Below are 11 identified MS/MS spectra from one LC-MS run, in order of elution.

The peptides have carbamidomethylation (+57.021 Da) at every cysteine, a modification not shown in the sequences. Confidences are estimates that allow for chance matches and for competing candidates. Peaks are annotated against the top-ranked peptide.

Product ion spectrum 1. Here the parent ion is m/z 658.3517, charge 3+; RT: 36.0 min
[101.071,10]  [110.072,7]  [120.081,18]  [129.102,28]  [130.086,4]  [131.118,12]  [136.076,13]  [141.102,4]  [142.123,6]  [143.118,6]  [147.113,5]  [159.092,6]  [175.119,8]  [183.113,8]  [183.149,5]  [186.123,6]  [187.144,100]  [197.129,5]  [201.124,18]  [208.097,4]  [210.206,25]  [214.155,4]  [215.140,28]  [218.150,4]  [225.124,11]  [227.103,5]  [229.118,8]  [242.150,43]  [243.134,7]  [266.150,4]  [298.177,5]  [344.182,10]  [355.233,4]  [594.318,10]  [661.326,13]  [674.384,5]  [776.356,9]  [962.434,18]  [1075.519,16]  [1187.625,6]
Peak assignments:
y1+ +K 147.11
y2+ +A 218.15
y6+ 674.38
y11+ 1187.63
y11++ 594.32
b2+ +TI 215.14
y1-H2O+ 129.10
y1-NH3+ 130.09
y2-NH3+ 201.12
b2-H2O+ 197.13
b3-H2O+ 298.18
a2+ 187.14
internal-TLE 344.18
Plausible peptides: {"TITLEVEPSDTIDNVKAK": "90%"}
Intensity explained: 45%
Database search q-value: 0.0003
Precursor neutral mass: 1972.033 Da
Probably mixed in: LQLWDTAGQER [z=2] - y1+ 175.12, b2+ 242.15, b3+ 355.23, y6+ 661.33, y7+ 776.36, y8+ 962.43, y9+ 1075.52

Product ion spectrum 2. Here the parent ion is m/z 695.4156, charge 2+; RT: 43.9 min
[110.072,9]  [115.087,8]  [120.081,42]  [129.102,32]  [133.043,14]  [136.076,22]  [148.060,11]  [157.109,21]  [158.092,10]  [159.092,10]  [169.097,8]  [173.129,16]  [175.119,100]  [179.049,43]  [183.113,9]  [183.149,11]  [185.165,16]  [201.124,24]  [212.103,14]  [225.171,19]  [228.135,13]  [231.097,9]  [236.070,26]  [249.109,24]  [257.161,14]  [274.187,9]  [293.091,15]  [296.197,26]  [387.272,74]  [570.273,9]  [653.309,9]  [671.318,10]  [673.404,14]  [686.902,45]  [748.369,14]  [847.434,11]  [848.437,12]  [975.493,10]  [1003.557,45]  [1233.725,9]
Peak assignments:
y1+ +R 175.12
y2+ +V 274.19
y3+ +I 387.27
y11+ 1233.73
b9+ 1003.56
y1-H2O+ 157.11
y1-NH3+ 158.09
y2-NH3+ 257.16
prec-NH3++ 686.90
internal-VT-CO 173.13
internal-VT-H2O 183.11
internal-VT 201.12
immonium F 120.08
Plausible peptides: {"RLFGVTTLDIVR": "90%"}
Intensity explained: 50%
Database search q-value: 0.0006
Precursor neutral mass: 1388.817 Da

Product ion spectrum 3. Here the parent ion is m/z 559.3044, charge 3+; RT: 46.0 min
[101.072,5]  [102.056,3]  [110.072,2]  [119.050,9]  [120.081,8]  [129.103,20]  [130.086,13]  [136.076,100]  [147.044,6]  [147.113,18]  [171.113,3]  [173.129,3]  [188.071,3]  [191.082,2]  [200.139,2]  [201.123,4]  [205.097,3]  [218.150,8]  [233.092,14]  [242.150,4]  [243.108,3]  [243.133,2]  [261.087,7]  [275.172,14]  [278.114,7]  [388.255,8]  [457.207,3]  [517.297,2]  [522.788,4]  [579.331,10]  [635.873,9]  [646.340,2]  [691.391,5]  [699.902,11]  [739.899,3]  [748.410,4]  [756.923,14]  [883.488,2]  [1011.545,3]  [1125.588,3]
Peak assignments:
y1+ +K 147.11
y2+ +A 218.15
y3+ +G 275.17
y4+ +L 388.26
y5+ +E 517.30
y6+ +E 646.34
y9++ +RIE 522.79
y10++ +L 579.33
y11++ +L 635.87
y12++ +Q 699.90
y13++ +N 756.92
b2+ +YN 278.11
y1-H2O+ 129.10
y1-NH3+ 130.09
y2-H2O+ 200.14
y2-NH3+ 201.12
y12-NH3++ 691.39
y13-NH3++ 748.41
b2-NH3+ 261.09
internal-LG 171.11
internal-QL 242.15
internal-NQ 243.11
internal-IE 243.13
immonium Q 101.07
immonium E 102.06
immonium Y 136.08
Plausible peptides: {"YNQLLRIEEELGAK": "99%"}
Intensity explained: 81%
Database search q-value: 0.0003
Precursor neutral mass: 1674.891 Da

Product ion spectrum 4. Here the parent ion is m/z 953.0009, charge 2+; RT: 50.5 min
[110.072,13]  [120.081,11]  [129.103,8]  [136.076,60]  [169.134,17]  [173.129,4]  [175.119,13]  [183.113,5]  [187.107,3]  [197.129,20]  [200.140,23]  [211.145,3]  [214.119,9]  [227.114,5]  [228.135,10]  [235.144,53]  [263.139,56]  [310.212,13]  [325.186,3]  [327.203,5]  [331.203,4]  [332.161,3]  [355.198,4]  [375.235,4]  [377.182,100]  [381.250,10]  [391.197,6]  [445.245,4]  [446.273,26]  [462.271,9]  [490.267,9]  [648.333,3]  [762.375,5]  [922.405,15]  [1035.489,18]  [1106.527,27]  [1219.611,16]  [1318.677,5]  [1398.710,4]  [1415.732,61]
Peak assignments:
y1+ +R 175.12
y3+ +SL 375.24
y4+ +A 446.27
y6+ +SD 648.33
y7+ +N 762.38
y8+ +C 922.41
y9+ +L 1035.49
y10+ +A 1106.53
y11+ +I 1219.61
y12+ +V 1318.68
y13+ +P 1415.73
b2+ +YV 263.14
b3+ +N 377.18
b4+ +L 490.27
y13-NH3+ 1398.71
a2+ 235.14
a4+ 462.27
internal-PV-CO 169.13
internal-PV 197.13
internal-NL-CO 200.14
internal-LP 211.15
internal-VN 214.12
internal-NL 228.14
internal-LPV 310.21
internal-NLP 325.19
internal-VNL 327.20
internal-PVIA 381.25
immonium Y 136.08
Plausible peptides: {"YVNLPVIALCNSDASLR": "99%"}
Intensity explained: 89%
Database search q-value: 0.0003
Precursor neutral mass: 1903.987 Da

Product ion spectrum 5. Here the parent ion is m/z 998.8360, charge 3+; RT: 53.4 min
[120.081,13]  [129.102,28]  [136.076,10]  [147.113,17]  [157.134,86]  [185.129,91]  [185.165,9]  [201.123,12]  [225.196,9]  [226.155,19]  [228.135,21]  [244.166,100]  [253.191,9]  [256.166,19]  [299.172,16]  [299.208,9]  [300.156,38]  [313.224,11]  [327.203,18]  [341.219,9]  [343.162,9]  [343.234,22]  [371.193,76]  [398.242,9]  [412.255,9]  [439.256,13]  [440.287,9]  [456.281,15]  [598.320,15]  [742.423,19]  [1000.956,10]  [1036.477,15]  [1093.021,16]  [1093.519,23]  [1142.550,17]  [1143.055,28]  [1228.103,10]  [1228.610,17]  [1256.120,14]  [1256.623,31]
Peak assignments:
y1+ +K 147.11
y2+ +P 244.17
y3+ +V 343.23
y6+ +RQD 742.42
y10+ 1228.61
y17++ 1000.96
y18++ +A 1036.48
y19++ +L 1093.02
y20++ +V 1142.55
y23++ +GGI 1256.12
b2+ +AL 185.13
b3+ +A 256.17
b4+ +D 371.19
b7+ +IGG 598.32
y1-H2O+ 129.10
y2-H2O+ 226.16
a2+ 157.13
internal-IGG 228.14
internal-LAN 299.17
internal-LAD 300.16
internal-GGIV 327.20
internal-IGGI 341.22
internal-QDV 343.16
internal-VLAN 398.24
y19++ isotope 1093.52
y20++ isotope 1143.06
y23++ isotope 1256.62
Plausible peptides: {"ALADIGGIVLANACGPCIGQWDRQDVPK": "99%"}
Intensity explained: 85%
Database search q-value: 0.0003
Precursor neutral mass: 2993.486 Da

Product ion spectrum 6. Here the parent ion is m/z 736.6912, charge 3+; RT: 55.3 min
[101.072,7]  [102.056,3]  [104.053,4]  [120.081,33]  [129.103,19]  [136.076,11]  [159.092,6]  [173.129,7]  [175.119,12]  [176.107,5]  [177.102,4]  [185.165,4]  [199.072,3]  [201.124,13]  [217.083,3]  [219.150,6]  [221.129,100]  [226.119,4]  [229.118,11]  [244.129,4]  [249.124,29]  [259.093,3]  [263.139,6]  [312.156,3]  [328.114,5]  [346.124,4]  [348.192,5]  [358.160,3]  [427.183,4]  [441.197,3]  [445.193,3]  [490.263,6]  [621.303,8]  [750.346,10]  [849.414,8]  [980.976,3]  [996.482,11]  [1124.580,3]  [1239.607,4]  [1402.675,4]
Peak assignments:
y1+ +R 175.12
y4+ +SVE 490.26
y5+ +M 621.30
y6+ +E 750.35
y7+ +V 849.41
y8+ +F 996.48
y9+ +K 1124.58
y10+ +D 1239.61
y11+ +Y 1402.68
b2+ +TF 249.12
b3+ +V 348.19
a2+ 221.13
internal-SI-CO 173.13
internal-ES-H2O 199.07
internal-SI 201.12
internal-ES 217.08
internal-VE 229.12
internal-DK 244.13
internal-EE 259.09
internal-EES-H2O 328.11
internal-EES 346.12
internal-VEE 358.16
internal-VEES 445.19
immonium E 102.06
immonium M 104.05
immonium F 120.08
immonium Y 136.08
Plausible peptides: {"TFVEESIYDKFVEMSVER": "99%"}
Intensity explained: 80%
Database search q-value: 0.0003
Precursor neutral mass: 2207.052 Da

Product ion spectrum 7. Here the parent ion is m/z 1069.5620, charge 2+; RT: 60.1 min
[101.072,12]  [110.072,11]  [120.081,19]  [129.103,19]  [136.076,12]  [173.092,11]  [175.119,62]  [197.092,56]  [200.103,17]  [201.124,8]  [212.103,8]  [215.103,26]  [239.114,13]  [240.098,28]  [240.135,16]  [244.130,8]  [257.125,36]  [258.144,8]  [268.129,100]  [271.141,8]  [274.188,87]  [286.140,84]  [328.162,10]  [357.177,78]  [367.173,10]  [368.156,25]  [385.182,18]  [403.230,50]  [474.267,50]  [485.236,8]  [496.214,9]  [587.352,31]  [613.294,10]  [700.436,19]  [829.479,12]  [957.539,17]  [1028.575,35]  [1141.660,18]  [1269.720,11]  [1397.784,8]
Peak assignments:
y1+ +R 175.12
y2+ +V 274.19
y3+ +E 403.23
y4+ +A 474.27
y5+ +L 587.35
y6+ +L 700.44
y7+ +E 829.48
y8+ +Q 957.54
y9+ +A 1028.58
y10+ +L 1141.66
y11+ +Q 1269.72
y12+ +Q 1397.78
b2+ +[+42.0106]-AT 215.10
b3+ +A 286.14
b4+ +A 357.18
b5+ +Q 485.24
b6+ +Q 613.29
b2-H2O+ 197.09
b3-H2O+ 268.13
a3+ 258.14
internal-TA 173.09
internal-AQ 200.10
internal-TAA 244.13
internal-QQ 257.13
internal-AAQ 271.14
internal-AQQ 328.16
internal-QQQ 385.18
immonium Q 101.07
Plausible peptides: {"[+42.0106]-ATAAQQQQQLAQELLAEVR": "99%"}
Intensity explained: 83%
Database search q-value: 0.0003
Precursor neutral mass: 2137.109 Da

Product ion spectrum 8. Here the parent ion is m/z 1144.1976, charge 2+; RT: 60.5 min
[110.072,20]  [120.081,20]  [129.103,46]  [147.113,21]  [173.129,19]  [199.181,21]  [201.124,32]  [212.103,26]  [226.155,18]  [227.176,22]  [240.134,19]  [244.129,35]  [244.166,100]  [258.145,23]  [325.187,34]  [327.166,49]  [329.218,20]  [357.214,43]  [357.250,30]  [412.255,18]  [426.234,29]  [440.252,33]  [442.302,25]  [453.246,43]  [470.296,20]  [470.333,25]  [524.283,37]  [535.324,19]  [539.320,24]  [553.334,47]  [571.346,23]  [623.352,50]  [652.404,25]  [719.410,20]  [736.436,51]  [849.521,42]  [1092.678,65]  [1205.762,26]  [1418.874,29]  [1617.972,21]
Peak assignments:
y1+ +K 147.11
y2+ +P 244.17
y3+ +L 357.25
y4+ +L 470.33
y10+ 1092.68
y11+ +L 1205.76
y14+ +GGV 1418.87
y16+ +AQ 1617.97
b2+ +LL 227.18
b5+ +SGV 470.30
b6+ +T 571.35
y1-H2O+ 129.10
y2-H2O+ 226.16
b6-H2O+ 553.33
b7-H2O+ 652.40
a2+ 199.18
a5+ 442.30
internal-LSG-H2O 240.13
internal-SGV 244.13
internal-LSG 258.15
internal-LPN 325.19
internal-LSGV 357.21
internal-IQAV 412.26
internal-PNIQ 453.25
internal-PNIQA 524.28
internal-PNIQAV 623.35
Plausible peptides: {"LLSGVTVAQGGVLPNIQAVLLPK": "90%"}
Intensity explained: 68%
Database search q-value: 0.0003
Precursor neutral mass: 2286.381 Da

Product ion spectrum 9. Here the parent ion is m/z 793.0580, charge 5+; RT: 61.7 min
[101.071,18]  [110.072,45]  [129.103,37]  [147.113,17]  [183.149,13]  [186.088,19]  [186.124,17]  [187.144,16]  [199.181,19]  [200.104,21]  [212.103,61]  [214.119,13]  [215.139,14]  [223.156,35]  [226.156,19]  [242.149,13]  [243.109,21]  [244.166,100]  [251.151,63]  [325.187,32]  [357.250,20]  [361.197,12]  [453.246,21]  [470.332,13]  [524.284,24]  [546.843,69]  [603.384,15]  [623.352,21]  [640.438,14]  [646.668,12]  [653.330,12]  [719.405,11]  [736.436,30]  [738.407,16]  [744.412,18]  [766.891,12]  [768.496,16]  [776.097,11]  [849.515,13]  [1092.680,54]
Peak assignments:
y1+ +K 147.11
y2+ +P 244.17
y3+ +L 357.25
y4+ +L 470.33
y6+ +AV 640.44
y7+ +Q 768.50
y10+ +PNI 1092.68
y10++ 546.84
y11++ +L 603.38
b2+ +HL 251.15
b9++ 524.28
b11++ +EE 653.33
b13++ +LN 766.89
b20+++ 744.41
y1-H2O+ 129.10
y2-H2O+ 226.16
b3-H2O+ 361.20
a2+ 223.16
internal-QG 186.09
internal-TI-CO 187.14
internal-AQ 200.10
internal-PN 212.10
internal-GGV 214.12
internal-TI 215.14
internal-LQ 242.15
internal-QGG 243.11
internal-LPN 325.19
internal-PNIQ 453.25
internal-PNIQAV 623.35
immonium Q 101.07
immonium H 110.07
Plausible peptides: {"HLQLAVRNDEELNKLLSGVTIAQGGVLPNIQAVLLPK": "90%"}
Intensity explained: 86%
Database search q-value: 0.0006
Precursor neutral mass: 3960.254 Da

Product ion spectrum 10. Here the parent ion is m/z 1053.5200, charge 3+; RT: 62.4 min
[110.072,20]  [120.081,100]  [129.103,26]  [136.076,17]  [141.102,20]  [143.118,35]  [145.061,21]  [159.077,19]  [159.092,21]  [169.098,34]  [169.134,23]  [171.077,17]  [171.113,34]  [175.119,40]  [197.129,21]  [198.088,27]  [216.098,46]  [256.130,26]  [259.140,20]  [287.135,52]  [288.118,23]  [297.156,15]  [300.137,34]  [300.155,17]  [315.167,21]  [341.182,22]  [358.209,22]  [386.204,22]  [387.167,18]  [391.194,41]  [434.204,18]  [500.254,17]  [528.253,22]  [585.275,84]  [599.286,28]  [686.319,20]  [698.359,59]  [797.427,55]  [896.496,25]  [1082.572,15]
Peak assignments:
y1+ +R 175.12
y3+ +SE 391.19
y4+ +H 528.25
y5+ +G 585.28
y6+ +L 698.36
y7+ +V 797.43
y8+ +V 896.50
y9+ +W 1082.57
b2+ +VA 171.11
b4+ +SG 315.17
b5+ +A 386.20
y2-NH3+ 287.14
b4-H2O+ 297.16
a2+ 143.12
a5+ 358.21
internal-PA-CO 141.10
internal-SG 145.06
internal-AS 159.08
internal-PA 169.10
internal-ASG-H2O 198.09
internal-ASG 216.10
internal-SPA 256.13
internal-TGE 288.12
internal-PAM 300.14
internal-GEI 300.16
internal-SPAM 387.17
internal-PAMIAD 599.29
immonium H 110.07
immonium F 120.08
immonium W 159.09
Plausible peptides: {"VASGAFTGEISPAMIADIGCQWVVLGHSER": "90%"}
Intensity explained: 83%
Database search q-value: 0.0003
Precursor neutral mass: 3157.538 Da

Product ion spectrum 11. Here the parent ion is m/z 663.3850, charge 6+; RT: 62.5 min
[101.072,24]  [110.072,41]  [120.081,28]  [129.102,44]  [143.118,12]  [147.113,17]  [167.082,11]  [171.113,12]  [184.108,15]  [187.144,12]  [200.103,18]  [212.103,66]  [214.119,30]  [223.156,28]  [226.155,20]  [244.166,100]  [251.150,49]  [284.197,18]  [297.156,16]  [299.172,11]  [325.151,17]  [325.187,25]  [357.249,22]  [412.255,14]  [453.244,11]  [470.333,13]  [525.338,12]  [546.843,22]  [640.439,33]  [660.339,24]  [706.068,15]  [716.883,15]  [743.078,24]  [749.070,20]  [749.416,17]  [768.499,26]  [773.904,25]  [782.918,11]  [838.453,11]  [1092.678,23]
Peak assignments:
y1+ +K 147.11
y2+ +P 244.17
y3+ +L 357.25
y4+ +L 470.33
y6+ +AV 640.44
y7+ +Q 768.50
y10+ +PNI 1092.68
y10++ 546.84
b2+ +HL 251.15
b11++ 660.34
b12++ +L 716.88
b13++ +N 773.90
y1-H2O+ 129.10
y2-H2O+ 226.16
a2+ 223.16
internal-AV-CO 143.12
internal-AV 171.11
internal-PN-CO 184.11
internal-AQ 200.10
internal-PN 212.10
internal-GGV 214.12
internal-AVL 284.20
internal-QAV 299.17
internal-LPN 325.19
internal-IQAV 412.26
internal-PNIQ 453.24
immonium Q 101.07
immonium H 110.07
Plausible peptides: {"HLQLAIRNDEELNKLLSGVTIAQGGVLPNIQAVLLPK": "90%"}
Intensity explained: 80%
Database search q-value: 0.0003
Precursor neutral mass: 3974.266 Da

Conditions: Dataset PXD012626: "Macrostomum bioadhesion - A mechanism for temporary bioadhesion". This sample is of Macrostomum lignano origin. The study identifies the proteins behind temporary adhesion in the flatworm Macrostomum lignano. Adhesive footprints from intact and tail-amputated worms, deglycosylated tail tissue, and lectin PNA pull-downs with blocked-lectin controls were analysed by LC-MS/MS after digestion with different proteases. Sample conditions: strain: DV1. The peptides come from proteins digested with trypsin. Acquisition: HCD on Q Exactive.